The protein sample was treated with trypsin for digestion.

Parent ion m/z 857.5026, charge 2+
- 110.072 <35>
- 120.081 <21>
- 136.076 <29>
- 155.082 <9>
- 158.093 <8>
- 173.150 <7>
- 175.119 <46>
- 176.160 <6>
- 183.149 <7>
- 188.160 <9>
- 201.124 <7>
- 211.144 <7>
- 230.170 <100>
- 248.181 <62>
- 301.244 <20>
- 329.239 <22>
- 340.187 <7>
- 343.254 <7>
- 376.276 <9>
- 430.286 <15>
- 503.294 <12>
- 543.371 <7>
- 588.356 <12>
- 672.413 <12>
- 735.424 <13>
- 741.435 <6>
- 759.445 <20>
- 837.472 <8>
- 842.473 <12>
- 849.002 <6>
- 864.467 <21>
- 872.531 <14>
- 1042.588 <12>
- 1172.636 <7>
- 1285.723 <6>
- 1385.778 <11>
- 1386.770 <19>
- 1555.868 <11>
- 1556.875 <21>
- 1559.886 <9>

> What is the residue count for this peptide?
The peptide has 13 residues.

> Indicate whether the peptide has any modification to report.
Yes. Modification(s): a TMT 6/10/11-plex tag on the N-terminus.

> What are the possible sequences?
(+229.16)-VTLESLPLESQLR
Confidence in the match: 99%

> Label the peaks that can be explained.
| m/z | ion |
|---|---|
| 158.09 | y(1)-NH3 |
| 175.12 | y(1) |
| 230.17 | whole tag |
| 301.24 | a(1) |
| 329.24 | b(1) |
| 340.19 | int. PLE |
| 430.29 | b(2) |
| 503.29 | y(4) |
| 543.37 | b(3) |
| 672.41 | b(4) |
| 741.44 | b(5)-H2O |
| 759.45 | b(5) |
| 842.47 | y(7) |
| 872.53 | b(6) |
| 1042.59 | y(9) |

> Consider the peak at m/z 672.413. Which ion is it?
At m/z 672.413: b(4), corresponding to the first 4 residues (VTLE), charge 1+.

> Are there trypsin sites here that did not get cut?
No.

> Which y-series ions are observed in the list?
y1, y4, y7 and y9.